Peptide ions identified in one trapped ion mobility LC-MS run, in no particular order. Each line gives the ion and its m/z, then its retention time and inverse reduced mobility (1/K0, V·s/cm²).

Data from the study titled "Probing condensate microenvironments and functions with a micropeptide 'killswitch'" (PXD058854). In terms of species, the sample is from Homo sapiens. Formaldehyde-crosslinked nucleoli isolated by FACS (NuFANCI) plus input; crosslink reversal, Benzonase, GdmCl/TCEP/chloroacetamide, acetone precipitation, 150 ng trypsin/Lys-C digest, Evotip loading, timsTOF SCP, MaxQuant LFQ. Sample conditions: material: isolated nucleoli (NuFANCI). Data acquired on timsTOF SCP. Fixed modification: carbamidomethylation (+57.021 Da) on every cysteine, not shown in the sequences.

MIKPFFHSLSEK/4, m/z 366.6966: 31.0 min, 1/K0 0.702
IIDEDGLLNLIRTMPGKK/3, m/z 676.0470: 50.6 min, 1/K0 0.944
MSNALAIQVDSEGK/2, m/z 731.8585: 30.5 min, 1/K0 0.961
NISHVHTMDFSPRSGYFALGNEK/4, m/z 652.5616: 35.0 min, 1/K0 0.909
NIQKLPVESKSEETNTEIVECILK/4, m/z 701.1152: 41.2 min, 1/K0 0.942
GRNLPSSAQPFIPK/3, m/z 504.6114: 29.0 min, 1/K0 0.830
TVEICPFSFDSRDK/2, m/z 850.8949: 38.5 min, 1/K0 1.065
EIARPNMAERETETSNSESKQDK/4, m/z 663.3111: 13.9 min, 1/K0 0.916
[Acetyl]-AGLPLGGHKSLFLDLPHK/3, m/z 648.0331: 44.4 min, 1/K0 0.872
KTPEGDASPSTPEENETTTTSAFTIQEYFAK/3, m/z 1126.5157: 43.1 min, 1/K0 1.081
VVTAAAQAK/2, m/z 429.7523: 11.4 min, 1/K0 0.757
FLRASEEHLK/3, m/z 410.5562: 15.4 min, 1/K0 0.726
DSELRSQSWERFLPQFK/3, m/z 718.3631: 46.6 min, 1/K0 0.862
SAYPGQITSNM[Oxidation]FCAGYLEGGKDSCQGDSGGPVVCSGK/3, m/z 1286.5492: 42.1 min, 1/K0 1.137
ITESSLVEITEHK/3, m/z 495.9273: 31.5 min, 1/K0 0.777
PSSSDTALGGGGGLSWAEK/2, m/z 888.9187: 34.3 min, 1/K0 1.084
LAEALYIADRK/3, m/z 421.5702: 27.6 min, 1/K0 0.740
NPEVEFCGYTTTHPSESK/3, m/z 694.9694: 26.5 min, 1/K0 0.940
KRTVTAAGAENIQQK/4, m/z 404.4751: 11.9 min, 1/K0 0.729
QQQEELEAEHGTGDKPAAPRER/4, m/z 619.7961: 13.4 min, 1/K0 0.860